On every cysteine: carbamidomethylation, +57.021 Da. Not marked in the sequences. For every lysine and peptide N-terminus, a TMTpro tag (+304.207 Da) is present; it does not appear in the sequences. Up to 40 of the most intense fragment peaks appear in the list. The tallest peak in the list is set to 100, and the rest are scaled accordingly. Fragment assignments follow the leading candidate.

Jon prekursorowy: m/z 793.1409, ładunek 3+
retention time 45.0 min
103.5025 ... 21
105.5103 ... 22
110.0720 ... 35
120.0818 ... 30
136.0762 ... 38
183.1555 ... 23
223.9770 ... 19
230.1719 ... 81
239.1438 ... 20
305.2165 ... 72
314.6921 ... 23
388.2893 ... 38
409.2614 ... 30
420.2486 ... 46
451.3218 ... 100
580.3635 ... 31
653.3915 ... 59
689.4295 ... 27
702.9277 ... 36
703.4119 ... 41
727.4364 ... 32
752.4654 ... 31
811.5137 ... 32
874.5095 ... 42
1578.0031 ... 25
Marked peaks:
451.3218  y(1)
580.3635  y(2)
727.4364  y(3)
874.5095  y(4)
420.2486  b(1)
653.3915  b(6)^2
702.9277  b(7)^2
752.4654  b(8)^2
120.0818  immonium F
305.2165  whole tag
Putative peptide: DLKPENVVFFEK
Match confidence: high, 99%
Modifications: only the fixed ones; Chemical formula: C93[13C]21H180N18[15N]6O29; Error: +5.6 ppm; Explained intensity: 50%; Bonds covered: 7 of 11; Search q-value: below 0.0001; Neutral mass: 2376.401 Da

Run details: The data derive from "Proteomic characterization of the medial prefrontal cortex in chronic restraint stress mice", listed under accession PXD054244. In terms of species, the sample is from Mus musculus. Recorded for this sample: material: medial prefrontal cortex. Enzymatic digestion was performed using trypsin. What were the spectra measured on? Orbitrap Fusion Lumos.